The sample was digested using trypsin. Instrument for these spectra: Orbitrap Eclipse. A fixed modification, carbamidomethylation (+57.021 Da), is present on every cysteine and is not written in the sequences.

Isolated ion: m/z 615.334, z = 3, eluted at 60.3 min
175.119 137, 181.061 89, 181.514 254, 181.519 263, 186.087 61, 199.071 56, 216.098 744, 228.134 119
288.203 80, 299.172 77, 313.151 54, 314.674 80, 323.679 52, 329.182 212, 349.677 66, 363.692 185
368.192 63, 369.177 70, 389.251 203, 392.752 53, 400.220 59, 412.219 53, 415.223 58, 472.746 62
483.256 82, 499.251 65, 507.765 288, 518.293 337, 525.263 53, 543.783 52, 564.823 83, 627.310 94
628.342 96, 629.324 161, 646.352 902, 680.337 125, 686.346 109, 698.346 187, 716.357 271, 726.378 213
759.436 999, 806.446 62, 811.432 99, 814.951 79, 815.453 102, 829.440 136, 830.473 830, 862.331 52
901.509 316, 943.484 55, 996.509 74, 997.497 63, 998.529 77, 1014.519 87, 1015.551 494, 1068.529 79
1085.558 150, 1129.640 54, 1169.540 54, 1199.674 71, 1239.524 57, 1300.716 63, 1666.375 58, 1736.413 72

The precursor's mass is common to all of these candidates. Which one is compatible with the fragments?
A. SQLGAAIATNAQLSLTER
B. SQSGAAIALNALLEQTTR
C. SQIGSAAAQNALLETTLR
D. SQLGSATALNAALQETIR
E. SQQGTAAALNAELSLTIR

D
Matching b and y ions: 6 for A, 4 for B, 8 for C, 21 for D and 6 for E.

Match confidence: 99%
Fragment matches: y1 at 175.119; internal NA at 186.087; b2-NH3 at 199.071; b2 at 216.098; internal LN at 228.134; y2 at 288.203; internal QLG at 299.172; y5-H2O++ at 314.674; y5++ at 323.679; b3 at 329.182; b4-H2O at 368.192; b4-NH3 at 369.177; y3 at 389.251; internal TALN at 400.220; y4 at 518.293; y10++ at 564.823; b7-H2O at 627.310; y5-H2O at 628.342; y5-NH3 at 629.324; y5 at 646.352; b8-H2O at 698.346; b8 at 716.357; y6 at 759.436; y16-NH3++ at 806.446; b9-H2O at 811.432; y16++ at 814.951; y16++ M+1 at 815.453; b9 at 829.440; y7 at 830.473; y8 at 901.509; b10 at 943.484; b11-H2O at 996.509; b11-NH3 at 997.497; y9-NH3 at 998.529; b11 at 1014.519; y9 at 1015.551; b12-NH3 at 1068.529; b12 at 1085.558; y11 at 1199.674; y12 at 1300.716